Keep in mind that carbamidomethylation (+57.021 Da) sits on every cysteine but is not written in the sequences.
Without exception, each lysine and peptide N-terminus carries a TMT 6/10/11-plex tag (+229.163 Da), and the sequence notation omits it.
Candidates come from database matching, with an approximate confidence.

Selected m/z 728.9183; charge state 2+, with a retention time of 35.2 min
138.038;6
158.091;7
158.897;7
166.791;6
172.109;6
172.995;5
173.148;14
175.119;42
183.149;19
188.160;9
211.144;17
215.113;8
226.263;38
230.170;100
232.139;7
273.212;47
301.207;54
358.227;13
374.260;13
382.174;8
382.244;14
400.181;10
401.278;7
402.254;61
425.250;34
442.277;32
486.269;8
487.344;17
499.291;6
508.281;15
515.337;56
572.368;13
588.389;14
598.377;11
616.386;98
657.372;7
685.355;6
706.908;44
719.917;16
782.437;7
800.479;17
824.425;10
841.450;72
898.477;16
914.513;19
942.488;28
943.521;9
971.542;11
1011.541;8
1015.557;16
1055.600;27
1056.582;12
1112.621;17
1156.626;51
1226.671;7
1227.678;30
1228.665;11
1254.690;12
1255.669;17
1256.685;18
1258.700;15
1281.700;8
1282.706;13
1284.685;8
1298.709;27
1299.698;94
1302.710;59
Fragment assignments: 175.119 y1; 232.139 y2; 442.277 y4; 657.372 y6; 841.450 y8; 942.488 y9; 1156.626 y11; 301.207 b1; 402.254 b2; 515.337 b3; 616.386 b4; 800.479 b6; 914.513 b7; 1015.557 b8; 1112.621 b9; 1282.706 b11; 158.091 y1-NH3; 215.113 y2-NH3; 425.250 y4-NH3; 824.425 y8-NH3; 598.377 b4-H2O; 273.212 a1; 374.260 a2; 487.344 a3; 588.389 a4; 719.917 precursor-H2O++; 183.149 internal-PL-CO; 211.144 internal-PL; 400.181 internal-TPSN; 230.170 intact tag
Proposed peptide: ATLTPSNTPLGR
Match probability: 0.99
Molecular formula: C60[13C]4H110N17[15N]O20; Calculated mass: 1455.8248 Da; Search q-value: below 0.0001; Protein's organism: Homo sapiens; Order not shown by the fragments: P5-S6

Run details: Organism of origin: Homo sapiens. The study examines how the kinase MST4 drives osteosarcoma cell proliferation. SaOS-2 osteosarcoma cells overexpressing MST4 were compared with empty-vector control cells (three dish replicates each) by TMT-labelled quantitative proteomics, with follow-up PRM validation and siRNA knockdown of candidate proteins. Sample conditions: strain: SaOS-2; material: osteosarcoma cells; tmt mix: MST4 overexpression and empty vector control, three replicates each. Cleaved with trypsin. The instrument in this experiment was Orbitrap Fusion; ions were fragmented by HCD.